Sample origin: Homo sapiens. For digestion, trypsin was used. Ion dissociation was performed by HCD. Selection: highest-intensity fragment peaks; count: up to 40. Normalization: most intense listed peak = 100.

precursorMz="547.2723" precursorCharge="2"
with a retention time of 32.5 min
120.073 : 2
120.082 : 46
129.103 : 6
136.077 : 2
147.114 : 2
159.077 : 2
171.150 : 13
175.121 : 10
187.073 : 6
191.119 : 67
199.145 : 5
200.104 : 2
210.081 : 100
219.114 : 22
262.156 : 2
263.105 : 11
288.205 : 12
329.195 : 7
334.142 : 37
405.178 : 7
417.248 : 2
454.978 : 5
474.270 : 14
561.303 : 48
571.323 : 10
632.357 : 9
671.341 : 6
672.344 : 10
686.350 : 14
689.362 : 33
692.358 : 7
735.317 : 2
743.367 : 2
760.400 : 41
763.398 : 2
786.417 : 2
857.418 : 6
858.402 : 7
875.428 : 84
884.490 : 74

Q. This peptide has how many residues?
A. Peptide length = 10 residues.

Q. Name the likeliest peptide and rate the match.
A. AFDAQSGELR
Estimated confidence: confident

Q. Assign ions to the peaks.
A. {"875.43": "y8", "191.12": "a2", "561.30": "y5", "120.08": "imm. F", "760.40": "y7", "334.14": "b3", "689.36": "y6", "219.11": "b2", "474.27": "y4", "288.21": "y2", "263.11": "internal-FD", "175.12": "y1", "858.40": "y8-NH3", "405.18": "b4", "857.42": "y8-H2O", "187.07": "internal-DA", "743.37": "y7-NH3", "417.25": "y3", "159.08": "internal-DA-CO", "200.10": "internal-AQ"}